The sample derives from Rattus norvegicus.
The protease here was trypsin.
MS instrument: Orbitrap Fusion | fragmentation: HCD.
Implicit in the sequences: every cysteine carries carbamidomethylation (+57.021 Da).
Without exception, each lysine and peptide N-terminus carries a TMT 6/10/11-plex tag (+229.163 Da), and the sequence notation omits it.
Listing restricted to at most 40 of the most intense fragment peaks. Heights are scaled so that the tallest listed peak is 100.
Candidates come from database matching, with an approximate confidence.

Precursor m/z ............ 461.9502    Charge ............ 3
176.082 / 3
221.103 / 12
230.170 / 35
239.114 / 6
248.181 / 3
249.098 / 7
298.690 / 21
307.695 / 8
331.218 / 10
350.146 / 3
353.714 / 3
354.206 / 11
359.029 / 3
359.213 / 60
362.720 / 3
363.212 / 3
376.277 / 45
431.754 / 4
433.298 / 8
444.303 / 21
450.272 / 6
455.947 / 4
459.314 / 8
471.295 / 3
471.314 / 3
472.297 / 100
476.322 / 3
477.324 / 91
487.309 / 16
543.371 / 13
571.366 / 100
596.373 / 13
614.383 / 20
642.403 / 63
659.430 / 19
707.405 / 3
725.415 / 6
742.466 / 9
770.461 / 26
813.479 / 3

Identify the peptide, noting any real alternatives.
EIVAQHTK (prob. 0.99)

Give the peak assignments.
[(221.103, "internal HT-18"), (230.170, "cleaved tag"), (239.114, "internal HT"), (298.690, "y3-18^2"), (307.695, "y3^2"), (331.218, "a1"), (359.213, "b1"), (362.720, "y4-18^2"), (363.212, "y4-17^2"), (376.277, "y1"), (444.303, "a2"), (455.947, "p-18^3"), (459.314, "y2-18"), (472.297, "b2"), (477.324, "y2"), (543.371, "a3"), (571.366, "b3"), (596.373, "y3-18"), (614.383, "y3"), (642.403, "b4"), (725.415, "y4-17"), (742.466, "a5"), (770.461, "b5"), (813.479, "y5")]

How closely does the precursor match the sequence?
Against the calculated m/z of 461.9502, the error is 0.0 ppm.